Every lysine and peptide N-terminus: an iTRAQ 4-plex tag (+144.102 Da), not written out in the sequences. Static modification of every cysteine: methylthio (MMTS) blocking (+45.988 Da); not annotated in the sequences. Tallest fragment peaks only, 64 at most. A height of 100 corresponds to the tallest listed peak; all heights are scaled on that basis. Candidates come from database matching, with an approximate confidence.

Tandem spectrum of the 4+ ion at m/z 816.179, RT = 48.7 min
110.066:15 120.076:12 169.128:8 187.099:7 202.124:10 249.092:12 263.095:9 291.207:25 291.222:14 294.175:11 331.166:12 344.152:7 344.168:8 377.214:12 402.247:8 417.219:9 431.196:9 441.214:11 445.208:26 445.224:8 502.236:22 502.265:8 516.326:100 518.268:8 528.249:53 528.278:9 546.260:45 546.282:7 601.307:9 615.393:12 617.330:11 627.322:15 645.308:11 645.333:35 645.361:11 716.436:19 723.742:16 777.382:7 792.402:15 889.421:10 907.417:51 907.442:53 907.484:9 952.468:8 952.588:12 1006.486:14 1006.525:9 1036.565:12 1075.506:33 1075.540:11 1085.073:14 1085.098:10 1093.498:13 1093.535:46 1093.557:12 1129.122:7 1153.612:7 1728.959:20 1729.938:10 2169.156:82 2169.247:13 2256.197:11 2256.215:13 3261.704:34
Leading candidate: GENTVFDVSPPVM[+15.9949]PVSVEHQHVTVPQK [0.99]
Elemental formula: C139[13C]6H229N37[15N]2O44S
Monoisotopic mass: 3260.6743 Da
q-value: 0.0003
Ion assignments: 402.247 y2-NH3, 417.219 a3, 431.196 internal M[+15.9949]PVS, 441.214 internal PPVM[+15.9949], 445.224 b3, 516.326 y3, 518.268 a4, 528.249 b4-H2O, 546.260 b4, 615.393 y4, 627.322 b5-H2O, 645.333 b5, 716.436 y5, 792.402 b6, 889.421 b7-H2O, 907.417 b7, 952.588 y7, 1006.486 b8, 1036.565 y17^2, 1075.506 b9-H2O, 1085.073 y18^2, 1093.535 b9, 1728.959 y14, 2169.156 y18, 2256.197 y19

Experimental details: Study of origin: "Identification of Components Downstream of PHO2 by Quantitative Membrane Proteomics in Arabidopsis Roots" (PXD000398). Sample from Arabidopsis thaliana. Sample conditions: material: root; fraction: SCX fraction 48. The protease here was trypsin. The instrument used was TripleTOF 5600.